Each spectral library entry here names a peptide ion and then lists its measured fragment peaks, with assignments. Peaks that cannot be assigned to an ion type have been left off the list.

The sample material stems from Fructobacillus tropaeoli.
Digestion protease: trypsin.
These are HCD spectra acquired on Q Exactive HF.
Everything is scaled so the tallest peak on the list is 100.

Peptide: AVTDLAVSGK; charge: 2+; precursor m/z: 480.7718
    72.081 [60%] imm V
    74.061 [7%] imm T
    84.081 [4%] imm K-NH3
    86.097 [12%] imm L/I
    129.102 [5%] y1-H2O
    130.086 [2%] y1-NH3
    143.118 [100%] a2
    147.113 [4%] y1
    171.113 [32%] b2
    173.128 [1%] internal VT-CO
    185.129 [2%] internal LA
    186.124 [2%] y2-H2O
    189.087 [3%] internal TD-CO
    201.124 [3%] internal VT
    204.134 [6%] y2
    217.082 [6%] internal TD
    229.118 [1%] internal DL
    272.161 [2%] b3
    273.156 [1%] y3-H2O
    284.196 [1%] internal LAV
    291.166 [26%] y3
    300.155 [3%] internal DLA
    330.165 [8%] internal TDL
    369.177 [1%] b4-H2O
    373.207 [1%] y4-NH3
    387.187 [2%] b4
    390.234 [12%] y4
    399.225 [1%] internal DLAV
    401.202 [11%] internal TDLA
    461.272 [11%] y5
    472.275 [2%] a5
    500.273 [2%] b5
    574.356 [10%] y6
    689.383 [5%] y7
    790.432 [10%] y8
Certainty: 99%